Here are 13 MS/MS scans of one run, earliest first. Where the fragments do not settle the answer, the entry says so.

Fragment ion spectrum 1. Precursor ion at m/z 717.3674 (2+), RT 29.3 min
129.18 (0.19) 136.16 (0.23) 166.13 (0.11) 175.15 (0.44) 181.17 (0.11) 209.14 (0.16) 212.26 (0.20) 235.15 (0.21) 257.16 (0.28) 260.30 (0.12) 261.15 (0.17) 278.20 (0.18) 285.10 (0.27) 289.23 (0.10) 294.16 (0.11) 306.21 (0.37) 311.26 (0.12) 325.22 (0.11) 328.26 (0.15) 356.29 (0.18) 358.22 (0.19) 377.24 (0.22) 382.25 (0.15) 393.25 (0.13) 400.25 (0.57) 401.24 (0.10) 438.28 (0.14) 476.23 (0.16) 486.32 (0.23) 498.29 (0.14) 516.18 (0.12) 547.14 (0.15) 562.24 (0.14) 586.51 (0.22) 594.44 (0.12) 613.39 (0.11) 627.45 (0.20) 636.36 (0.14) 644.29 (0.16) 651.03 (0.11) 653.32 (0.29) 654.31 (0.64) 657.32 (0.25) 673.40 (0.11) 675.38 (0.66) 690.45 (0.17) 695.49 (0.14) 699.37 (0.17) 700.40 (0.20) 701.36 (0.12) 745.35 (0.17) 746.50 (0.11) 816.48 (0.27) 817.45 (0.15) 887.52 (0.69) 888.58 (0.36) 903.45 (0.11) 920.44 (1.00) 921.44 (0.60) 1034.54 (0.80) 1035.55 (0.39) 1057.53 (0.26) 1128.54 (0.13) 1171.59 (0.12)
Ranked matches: {"YVHFAATQVQNR": 0.99}
Fragment assignments: 175.15 -> y1; 235.15 -> a2; 289.23 -> y2; 382.25 -> b3-H2O; 400.25 -> b3; 401.24 -> b3 iso1; 498.29 -> y4-H2O; 516.18 -> y4; 586.51 -> y10++; 644.29 -> y5; 745.35 -> y6; 746.50 -> y6 iso1; 816.48 -> y7; 817.45 -> y7 iso1; 887.52 -> y8; 888.58 -> y8 iso1; 1034.54 -> y9; 1035.55 -> y9 iso1; 1128.54 -> b10-NH3; 1171.59 -> y10

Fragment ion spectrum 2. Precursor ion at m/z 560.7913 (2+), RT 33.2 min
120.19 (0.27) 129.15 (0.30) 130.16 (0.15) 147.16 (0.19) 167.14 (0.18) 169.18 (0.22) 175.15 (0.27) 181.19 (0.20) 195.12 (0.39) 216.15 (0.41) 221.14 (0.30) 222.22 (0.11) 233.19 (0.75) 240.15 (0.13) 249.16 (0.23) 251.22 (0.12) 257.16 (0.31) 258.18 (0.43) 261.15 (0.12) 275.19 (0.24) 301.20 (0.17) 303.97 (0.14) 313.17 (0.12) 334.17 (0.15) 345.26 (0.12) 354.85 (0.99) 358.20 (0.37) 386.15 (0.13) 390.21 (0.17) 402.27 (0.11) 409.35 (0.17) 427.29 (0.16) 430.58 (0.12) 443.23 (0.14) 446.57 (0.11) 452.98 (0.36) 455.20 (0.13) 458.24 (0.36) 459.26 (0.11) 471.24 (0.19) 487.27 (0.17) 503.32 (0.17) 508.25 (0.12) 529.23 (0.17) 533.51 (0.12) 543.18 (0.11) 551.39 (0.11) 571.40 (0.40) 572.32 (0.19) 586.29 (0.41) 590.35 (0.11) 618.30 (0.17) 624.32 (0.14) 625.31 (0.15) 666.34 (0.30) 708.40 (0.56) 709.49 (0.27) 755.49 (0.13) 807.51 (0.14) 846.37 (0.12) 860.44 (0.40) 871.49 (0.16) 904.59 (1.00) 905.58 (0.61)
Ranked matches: {"FIGHYLDQK": 0.99}
Fragment assignments: 129.15 -> y1-H2O; 147.16 -> y1; 233.19 -> a2; 257.16 -> y2-H2O; 261.15 -> b2; 275.19 -> y2; 390.21 -> y3; 402.27 -> y6++; 455.20 -> b4; 487.27 -> y8++; 503.32 -> y4; 618.30 -> b5; 666.34 -> y5; 846.37 -> b7; 860.44 -> y7

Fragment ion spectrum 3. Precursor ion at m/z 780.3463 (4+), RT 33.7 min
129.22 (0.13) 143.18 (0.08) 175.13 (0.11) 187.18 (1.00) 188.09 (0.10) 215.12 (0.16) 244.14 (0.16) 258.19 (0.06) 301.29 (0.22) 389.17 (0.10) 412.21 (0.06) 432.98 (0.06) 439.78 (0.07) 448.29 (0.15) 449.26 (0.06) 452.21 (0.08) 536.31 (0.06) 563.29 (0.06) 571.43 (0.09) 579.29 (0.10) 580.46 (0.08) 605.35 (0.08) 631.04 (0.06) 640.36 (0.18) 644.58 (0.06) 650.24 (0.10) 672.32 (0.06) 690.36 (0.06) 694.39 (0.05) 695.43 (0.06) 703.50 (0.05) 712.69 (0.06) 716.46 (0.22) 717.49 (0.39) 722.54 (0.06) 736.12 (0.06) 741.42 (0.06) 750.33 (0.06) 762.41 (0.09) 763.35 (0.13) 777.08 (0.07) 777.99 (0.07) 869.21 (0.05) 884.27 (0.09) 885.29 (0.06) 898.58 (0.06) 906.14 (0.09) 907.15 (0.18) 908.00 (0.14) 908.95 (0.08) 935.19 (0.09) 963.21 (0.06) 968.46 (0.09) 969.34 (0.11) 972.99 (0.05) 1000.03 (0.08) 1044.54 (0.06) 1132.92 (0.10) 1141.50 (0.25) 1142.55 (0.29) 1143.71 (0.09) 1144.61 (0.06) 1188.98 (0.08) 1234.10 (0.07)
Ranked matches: {"TLTSGGHAEHEGKPYC[+57.0215]NHPC[+57.0215]YAAMFGPK selected as M+1": 0.40, "TLTSGGHAEHEGKPYC[+57.0215]N[+0.9840]HPC[+57.0215]YAAMFGPK": 0.35, "none of these": 0.25}
Either deamidation, or the instrument picked a heavier isotope.
Fragment assignments (top candidate): 187.18 -> a2; 215.12 -> b2; 244.14 -> y2; 301.29 -> y3; 448.29 -> y4; 571.43 -> y10++; 579.29 -> y5; 650.24 -> y6; 884.27 -> y8; 907.15 -> y15++; 968.46 -> y26+++; 1044.54 -> y9; 1132.92 -> y19++; 1141.50 -> y10

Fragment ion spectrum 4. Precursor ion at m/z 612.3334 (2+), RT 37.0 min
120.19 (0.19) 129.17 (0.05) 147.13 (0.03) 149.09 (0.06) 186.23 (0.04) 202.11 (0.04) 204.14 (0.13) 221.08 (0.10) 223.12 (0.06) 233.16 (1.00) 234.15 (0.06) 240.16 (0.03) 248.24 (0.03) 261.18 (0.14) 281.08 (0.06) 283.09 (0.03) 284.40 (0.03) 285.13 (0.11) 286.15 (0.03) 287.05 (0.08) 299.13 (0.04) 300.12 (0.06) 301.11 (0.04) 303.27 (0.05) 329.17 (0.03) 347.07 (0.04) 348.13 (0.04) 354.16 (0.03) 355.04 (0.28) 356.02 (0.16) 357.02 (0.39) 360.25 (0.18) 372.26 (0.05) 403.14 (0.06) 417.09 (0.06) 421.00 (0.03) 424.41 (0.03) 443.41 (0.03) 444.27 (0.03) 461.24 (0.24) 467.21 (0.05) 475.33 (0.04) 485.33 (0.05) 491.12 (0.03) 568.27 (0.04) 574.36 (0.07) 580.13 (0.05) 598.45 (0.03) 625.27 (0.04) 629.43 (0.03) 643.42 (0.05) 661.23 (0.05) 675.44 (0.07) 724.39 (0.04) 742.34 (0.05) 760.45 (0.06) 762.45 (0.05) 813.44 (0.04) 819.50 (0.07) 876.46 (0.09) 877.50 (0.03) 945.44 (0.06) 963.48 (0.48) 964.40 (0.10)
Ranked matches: {"FISGGSTITGVGK": 0.99}
Fragment assignments: 129.17 -> y1-H2O; 147.13 -> y1; 186.23 -> y2-H2O; 204.14 -> y2; 233.16 -> a2; 261.18 -> b2; 285.13 -> y3-H2O; 303.27 -> y3; 360.25 -> y4; 461.24 -> y5; 574.36 -> y6; 675.44 -> y7; 762.45 -> y8; 819.50 -> y9; 876.46 -> y10; 877.50 -> y10 iso1; 945.44 -> y11-H2O; 963.48 -> y11; 964.40 -> y11 iso1

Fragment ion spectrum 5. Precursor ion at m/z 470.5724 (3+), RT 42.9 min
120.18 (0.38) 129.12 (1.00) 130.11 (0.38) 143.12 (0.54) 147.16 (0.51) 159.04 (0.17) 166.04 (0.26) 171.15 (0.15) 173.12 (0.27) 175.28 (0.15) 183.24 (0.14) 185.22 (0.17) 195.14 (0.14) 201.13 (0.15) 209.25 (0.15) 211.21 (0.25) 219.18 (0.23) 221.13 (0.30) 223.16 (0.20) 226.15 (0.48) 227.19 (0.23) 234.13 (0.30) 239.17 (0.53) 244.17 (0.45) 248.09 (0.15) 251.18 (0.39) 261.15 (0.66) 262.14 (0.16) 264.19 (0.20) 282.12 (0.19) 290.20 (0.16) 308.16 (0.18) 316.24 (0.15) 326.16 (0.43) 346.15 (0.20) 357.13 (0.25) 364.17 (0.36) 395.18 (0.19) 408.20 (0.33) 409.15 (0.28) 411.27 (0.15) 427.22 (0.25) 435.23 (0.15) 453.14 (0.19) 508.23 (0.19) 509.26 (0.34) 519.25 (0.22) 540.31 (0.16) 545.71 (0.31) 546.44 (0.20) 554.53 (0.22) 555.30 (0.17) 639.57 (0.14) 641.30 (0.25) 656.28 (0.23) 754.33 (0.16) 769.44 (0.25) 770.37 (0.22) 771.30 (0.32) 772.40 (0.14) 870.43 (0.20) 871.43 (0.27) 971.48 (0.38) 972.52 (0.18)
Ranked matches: {"ISTHTVDFTFNK": 0.99}
Fragment assignments: 120.18 -> immonium F; 129.12 -> y1-H2O; 147.16 -> y1; 173.12 -> a2; 201.13 -> b2; 244.17 -> y2-NH3; 261.15 -> y2; 408.20 -> y3; 411.27 -> a4; 509.26 -> y4; 540.31 -> b5; 656.28 -> y5; 754.33 -> b7; 771.30 -> y6; 772.40 -> y6 iso1; 870.43 -> y7; 971.48 -> y8; 972.52 -> y8 iso1

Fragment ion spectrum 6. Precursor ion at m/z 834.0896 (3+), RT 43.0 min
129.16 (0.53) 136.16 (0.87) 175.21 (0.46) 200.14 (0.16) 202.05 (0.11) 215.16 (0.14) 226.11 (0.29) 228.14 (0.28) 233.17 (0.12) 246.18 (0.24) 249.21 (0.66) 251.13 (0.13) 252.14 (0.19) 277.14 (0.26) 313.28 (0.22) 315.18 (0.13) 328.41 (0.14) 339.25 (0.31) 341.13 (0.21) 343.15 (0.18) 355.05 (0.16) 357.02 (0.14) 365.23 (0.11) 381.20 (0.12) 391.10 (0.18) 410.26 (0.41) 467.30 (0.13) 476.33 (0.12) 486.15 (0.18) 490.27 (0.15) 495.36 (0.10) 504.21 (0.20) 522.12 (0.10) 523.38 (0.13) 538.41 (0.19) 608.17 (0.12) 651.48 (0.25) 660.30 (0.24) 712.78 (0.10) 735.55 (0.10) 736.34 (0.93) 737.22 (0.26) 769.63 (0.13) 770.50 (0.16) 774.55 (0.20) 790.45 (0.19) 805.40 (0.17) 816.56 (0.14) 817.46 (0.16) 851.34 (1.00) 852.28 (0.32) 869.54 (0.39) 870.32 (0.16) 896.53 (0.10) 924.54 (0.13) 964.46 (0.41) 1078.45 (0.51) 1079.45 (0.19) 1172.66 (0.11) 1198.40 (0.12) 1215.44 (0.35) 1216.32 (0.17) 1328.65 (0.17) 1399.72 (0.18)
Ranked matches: {"IYSGTIKPQLAIHNIN[+0.9840]GNC[+57.0215]TER": 0.95}
Fragment assignments: 136.16 -> immonium Y; 175.21 -> y1; 249.21 -> a2; 277.14 -> b2; 467.30 -> y12+++; 504.21 -> b5-H2O; 522.12 -> b5; 608.17 -> b17+++ or y10++; 736.34 -> y6; 737.22 -> y6 iso1; 816.56 -> b15-H2O++; 851.34 -> y7; 852.28 -> y7 iso1; 869.54 -> y15++; 924.54 -> y16-H2O++; 964.46 -> y8; 1078.45 -> y9; 1079.45 -> y9 iso1; 1172.66 -> b11; 1215.44 -> y10; 1216.32 -> y10 iso1; 1328.65 -> y11; 1399.72 -> y12

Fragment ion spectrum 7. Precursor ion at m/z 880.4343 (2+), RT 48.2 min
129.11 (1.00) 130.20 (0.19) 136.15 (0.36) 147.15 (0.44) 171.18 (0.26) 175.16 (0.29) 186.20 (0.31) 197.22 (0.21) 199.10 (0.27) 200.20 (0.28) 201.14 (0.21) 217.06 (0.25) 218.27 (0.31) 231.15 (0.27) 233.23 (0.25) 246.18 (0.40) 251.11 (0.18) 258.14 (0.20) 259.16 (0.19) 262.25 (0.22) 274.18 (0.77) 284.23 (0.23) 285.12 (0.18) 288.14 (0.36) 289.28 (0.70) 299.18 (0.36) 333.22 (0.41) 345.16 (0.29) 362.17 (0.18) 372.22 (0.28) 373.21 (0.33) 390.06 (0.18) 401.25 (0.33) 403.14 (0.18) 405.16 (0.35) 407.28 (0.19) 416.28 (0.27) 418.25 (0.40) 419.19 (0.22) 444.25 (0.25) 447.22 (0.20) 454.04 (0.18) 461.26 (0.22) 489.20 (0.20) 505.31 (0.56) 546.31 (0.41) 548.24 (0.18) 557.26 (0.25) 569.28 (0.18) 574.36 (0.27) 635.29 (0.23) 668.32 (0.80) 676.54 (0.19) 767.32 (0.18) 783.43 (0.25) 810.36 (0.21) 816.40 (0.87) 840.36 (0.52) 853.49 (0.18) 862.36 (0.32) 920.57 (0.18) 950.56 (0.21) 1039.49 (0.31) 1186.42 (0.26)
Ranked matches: {"KFNALFAQGN[+0.9840]YSEAAK": 0.98}
Fragment assignments: 129.11 -> y1-H2O; 136.15 -> immonium Y; 147.15 -> y1; 200.20 -> y2-H2O; 218.27 -> y2; 258.14 -> b2-H2O; 289.28 -> y3; 362.17 -> a3; 372.22 -> b3-H2O; 373.21 -> b3-NH3; 401.25 -> y4-NH3; 418.25 -> y4; 444.25 -> b4-NH3; 461.26 -> b4; 505.31 -> y5; 557.26 -> b5-NH3; 574.36 -> b5; 668.32 -> y6; 783.43 -> y7; 816.40 -> y15++; 840.36 -> y8; 920.57 -> b8; 1039.49 -> y10; 1186.42 -> y11

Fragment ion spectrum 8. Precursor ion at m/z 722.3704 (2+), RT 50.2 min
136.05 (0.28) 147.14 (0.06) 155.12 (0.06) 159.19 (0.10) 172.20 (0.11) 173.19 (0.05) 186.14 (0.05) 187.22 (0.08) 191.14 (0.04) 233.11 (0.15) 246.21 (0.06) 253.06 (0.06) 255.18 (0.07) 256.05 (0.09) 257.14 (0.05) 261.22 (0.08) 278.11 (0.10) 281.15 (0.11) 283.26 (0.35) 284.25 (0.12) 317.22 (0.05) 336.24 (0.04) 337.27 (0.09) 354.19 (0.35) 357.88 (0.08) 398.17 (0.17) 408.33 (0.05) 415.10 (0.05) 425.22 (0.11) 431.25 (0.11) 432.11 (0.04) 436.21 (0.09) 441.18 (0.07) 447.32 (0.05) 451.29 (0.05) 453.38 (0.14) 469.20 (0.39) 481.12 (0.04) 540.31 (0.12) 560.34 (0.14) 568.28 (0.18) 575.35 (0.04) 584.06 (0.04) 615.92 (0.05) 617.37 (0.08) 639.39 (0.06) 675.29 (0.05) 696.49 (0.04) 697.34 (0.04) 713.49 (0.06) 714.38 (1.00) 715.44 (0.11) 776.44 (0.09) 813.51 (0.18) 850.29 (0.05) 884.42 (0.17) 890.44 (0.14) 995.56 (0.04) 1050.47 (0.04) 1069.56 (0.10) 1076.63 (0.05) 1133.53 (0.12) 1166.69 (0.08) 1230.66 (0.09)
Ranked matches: {"YNPGQAVPWNAVK": 0.99}
Fragment assignments: 147.14 -> y1; 159.19 -> immonium W; 246.21 -> y2; 261.22 -> b2-NH3; 278.11 -> b2; 317.22 -> y3; 357.88 -> y6++; 415.10 -> b4-NH3; 431.25 -> y4; 560.34 -> b5; 584.06 -> y11++; 617.37 -> y5; 714.38 -> y6; 715.44 -> y6 iso1; 813.51 -> y7; 884.42 -> y8; 1069.56 -> y10; 1166.69 -> y11

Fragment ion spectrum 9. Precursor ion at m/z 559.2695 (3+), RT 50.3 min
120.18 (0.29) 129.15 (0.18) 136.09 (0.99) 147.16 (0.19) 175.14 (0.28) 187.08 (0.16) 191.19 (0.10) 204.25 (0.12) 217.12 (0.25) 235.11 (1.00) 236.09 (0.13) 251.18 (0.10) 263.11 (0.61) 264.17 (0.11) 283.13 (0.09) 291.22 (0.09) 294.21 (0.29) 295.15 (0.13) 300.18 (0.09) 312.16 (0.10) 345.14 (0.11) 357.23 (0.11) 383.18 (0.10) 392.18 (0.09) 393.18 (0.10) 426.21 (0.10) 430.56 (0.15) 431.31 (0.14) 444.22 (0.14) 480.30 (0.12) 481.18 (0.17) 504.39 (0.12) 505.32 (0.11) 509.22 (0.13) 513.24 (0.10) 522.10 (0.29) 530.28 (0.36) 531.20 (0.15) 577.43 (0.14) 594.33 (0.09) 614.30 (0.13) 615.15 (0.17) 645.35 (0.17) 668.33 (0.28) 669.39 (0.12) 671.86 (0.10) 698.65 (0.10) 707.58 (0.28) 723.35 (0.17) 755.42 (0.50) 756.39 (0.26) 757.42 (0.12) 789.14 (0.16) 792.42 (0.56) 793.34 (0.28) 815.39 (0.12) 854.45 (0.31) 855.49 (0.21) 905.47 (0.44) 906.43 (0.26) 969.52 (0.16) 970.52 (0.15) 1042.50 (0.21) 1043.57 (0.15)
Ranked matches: {"VYAN[+0.9840]GQHLFDFAHR": 0.95}
Fragment assignments: 120.18 -> immonium F; 136.09 -> immonium Y; 175.14 -> y1; 235.11 -> a2; 263.11 -> b2; 294.21 -> y2-H2O; 312.16 -> y2; 383.18 -> y3; 522.10 -> y8++; 530.28 -> y4; 531.20 -> y4 iso1; 614.30 -> y10++; 645.35 -> y5; 671.86 -> y11++; 707.58 -> y12++; 789.14 -> y13++; 792.42 -> y6; 793.34 -> y6 iso1; 905.47 -> y7; 906.43 -> y7 iso1; 1042.50 -> y8; 1043.57 -> y8 iso1

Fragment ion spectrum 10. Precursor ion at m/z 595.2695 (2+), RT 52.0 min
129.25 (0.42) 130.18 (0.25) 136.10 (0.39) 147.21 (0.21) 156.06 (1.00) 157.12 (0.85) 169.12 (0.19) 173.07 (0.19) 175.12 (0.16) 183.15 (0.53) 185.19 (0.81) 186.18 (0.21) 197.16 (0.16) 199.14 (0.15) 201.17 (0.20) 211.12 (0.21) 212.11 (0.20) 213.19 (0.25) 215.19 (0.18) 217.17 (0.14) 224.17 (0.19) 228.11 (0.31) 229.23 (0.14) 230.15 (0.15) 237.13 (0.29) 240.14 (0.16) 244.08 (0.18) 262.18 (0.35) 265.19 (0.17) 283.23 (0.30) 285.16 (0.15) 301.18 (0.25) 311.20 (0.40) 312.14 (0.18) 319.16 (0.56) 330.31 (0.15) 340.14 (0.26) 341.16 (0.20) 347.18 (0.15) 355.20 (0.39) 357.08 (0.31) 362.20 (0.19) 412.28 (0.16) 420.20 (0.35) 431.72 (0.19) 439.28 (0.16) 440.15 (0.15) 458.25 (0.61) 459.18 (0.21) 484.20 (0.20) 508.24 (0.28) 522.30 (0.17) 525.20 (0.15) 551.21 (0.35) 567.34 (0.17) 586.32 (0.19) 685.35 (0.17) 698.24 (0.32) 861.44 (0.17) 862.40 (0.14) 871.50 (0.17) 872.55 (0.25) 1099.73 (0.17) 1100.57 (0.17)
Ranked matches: {"VGATYFMTYH": 0.99}
Fragment assignments: 136.10 -> immonium Y; 156.06 -> y1; 228.11 -> b3; 301.18 -> a4 or y2-H2O; 311.20 -> b4-H2O; 319.16 -> y2; 420.20 -> y3; 551.21 -> y4; 586.32 -> precursor-H2O++; 698.24 -> y5; 861.44 -> y6; 871.50 -> b8

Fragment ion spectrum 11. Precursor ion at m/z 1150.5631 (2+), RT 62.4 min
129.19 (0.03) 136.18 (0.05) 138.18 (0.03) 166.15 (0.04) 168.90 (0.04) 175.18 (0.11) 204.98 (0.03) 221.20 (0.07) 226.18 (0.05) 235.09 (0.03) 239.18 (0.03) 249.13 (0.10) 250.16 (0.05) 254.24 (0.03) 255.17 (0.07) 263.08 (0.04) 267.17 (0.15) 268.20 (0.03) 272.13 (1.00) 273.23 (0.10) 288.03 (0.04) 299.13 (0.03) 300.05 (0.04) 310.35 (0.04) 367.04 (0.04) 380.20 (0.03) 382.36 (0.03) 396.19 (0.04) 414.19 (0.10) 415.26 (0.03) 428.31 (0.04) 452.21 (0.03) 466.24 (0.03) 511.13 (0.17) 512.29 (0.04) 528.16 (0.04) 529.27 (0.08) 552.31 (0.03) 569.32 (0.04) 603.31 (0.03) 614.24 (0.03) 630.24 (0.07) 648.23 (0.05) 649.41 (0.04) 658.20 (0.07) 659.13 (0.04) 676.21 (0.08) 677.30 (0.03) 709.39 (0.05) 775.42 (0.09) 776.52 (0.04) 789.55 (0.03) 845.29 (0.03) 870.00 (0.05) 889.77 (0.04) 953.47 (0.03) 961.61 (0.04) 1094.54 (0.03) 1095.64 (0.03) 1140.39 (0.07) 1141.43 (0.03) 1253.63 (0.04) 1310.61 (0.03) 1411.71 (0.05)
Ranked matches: {"EHFDFVLTSEAAGWPKPDPR selected as M+1": 0.99}
Fragment assignments: 175.18 -> y1; 239.18 -> a2; 249.13 -> b2-H2O; 254.24 -> y2-H2O; 255.17 -> y2-NH3; 267.17 -> b2; 272.13 -> y2; 396.19 -> b3-H2O; 414.19 -> b3; 415.26 -> b3 iso1; 466.24 -> y4-H2O; 511.13 -> b4-H2O; 512.29 -> b4-H2O iso1; 529.27 -> b4; 648.23 -> a5; 658.20 -> b5-H2O; 659.13 -> b5-H2O iso1; 676.21 -> b5; 677.30 -> b5 iso1; 709.39 -> y6; 775.42 -> b6; 776.52 -> b6 iso1; 1094.54 -> y10; 1310.61 -> y12; 1411.71 -> y13

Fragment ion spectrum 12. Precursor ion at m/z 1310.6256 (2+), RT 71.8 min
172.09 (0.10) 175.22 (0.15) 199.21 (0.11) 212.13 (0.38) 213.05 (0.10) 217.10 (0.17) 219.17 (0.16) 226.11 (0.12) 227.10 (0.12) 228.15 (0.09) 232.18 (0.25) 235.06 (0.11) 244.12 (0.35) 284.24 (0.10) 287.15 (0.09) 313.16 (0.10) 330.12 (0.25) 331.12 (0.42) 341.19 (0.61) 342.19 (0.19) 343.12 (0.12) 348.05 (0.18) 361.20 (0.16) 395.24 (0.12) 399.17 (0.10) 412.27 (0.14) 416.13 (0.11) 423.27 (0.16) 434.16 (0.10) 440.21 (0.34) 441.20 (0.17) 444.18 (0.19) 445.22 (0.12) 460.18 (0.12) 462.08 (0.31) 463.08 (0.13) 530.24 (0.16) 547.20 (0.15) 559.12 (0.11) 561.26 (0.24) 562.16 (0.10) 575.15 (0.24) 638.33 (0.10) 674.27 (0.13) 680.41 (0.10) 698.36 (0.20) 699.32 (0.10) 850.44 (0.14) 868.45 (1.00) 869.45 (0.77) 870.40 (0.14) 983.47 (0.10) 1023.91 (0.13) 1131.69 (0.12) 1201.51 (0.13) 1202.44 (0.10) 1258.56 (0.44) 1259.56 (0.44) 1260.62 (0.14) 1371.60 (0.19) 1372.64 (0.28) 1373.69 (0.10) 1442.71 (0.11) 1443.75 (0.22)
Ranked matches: {"MSENIPNEVYALGAFDGLHTVEGR selected as M+1": 0.98}
Fragment assignments: 175.22 -> y1; 219.17 -> b2; 232.18 -> y2; 330.12 -> b3-H2O; 348.05 -> b3; 361.20 -> y3; 434.16 -> a4; 444.18 -> b4-H2O; 460.18 -> y4; 462.08 -> b4; 463.08 -> b4 iso1; 547.20 -> a5; 561.26 -> y5; 562.16 -> y5 iso1; 575.15 -> b5; 698.36 -> y6; 699.32 -> y6 iso1; 850.44 -> y8-H2O; 868.45 -> y8; 983.47 -> y9; 1201.51 -> y11; 1202.44 -> y11 iso1; 1258.56 -> y12; 1371.60 -> y13; 1442.71 -> y14

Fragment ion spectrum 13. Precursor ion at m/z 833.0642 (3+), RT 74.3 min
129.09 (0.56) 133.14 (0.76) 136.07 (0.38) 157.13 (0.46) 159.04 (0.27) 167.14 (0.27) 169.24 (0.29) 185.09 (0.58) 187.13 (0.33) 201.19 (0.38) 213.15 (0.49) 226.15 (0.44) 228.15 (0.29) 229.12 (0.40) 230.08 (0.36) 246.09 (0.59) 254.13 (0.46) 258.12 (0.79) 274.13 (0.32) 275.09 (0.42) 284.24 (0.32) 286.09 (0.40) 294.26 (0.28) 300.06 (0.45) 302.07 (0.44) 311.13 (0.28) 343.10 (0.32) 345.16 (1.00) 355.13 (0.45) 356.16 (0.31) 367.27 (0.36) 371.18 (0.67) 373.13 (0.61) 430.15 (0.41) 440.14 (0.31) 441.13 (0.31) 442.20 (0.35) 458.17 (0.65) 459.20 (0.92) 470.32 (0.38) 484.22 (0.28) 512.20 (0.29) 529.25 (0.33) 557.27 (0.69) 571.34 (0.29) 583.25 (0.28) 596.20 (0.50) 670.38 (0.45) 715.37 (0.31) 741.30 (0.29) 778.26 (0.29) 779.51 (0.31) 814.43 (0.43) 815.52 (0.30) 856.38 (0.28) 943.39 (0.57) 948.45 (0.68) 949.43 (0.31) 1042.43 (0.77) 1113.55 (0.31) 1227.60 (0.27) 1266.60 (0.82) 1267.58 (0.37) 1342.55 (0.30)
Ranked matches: {"SPC[+57.0215]IVLADADLDNAVEFAHHGVF": 0.99}
Fragment assignments: 157.13 -> a2; 167.14 -> b2-H2O; 185.09 -> b2; 345.16 -> b3; 440.14 -> b4-H2O; 458.17 -> b4; 459.20 -> y4; 557.27 -> b5; 596.20 -> y5; 670.38 -> b6; 741.30 -> b7; 778.26 -> b22+++ or b15++; 814.43 -> y7; 856.38 -> b8; 943.39 -> y8; 1042.43 -> y9 or b10; 1113.55 -> y10; 1227.60 -> y11; 1342.55 -> y12

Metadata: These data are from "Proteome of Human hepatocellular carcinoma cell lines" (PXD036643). The analysed material came from Homo sapiens. Cells lysed in T-PER with sonication, FASP trypsin digestion, high-pH reversed-phase tip fractionation into six fractions; nanoLC C18 80-min gradient on Orbitrap Fusion Lumos, DDA with HCD and ion-trap MS2. Conditions of this sample: run type: fraction series; strain: HCCLM3; material: cultured cells; health: hepatocellular carcinoma; medium: DMEM with 10% fetal bovine serum; extract: whole-cell lysate tryptic peptides, high-pH reversed-phase fractionated; fraction: 5. Enzyme used for proteolysis: trypsin. Ions fragmented via HCD. Expect fragment mass errors of up to 0.5 m/z.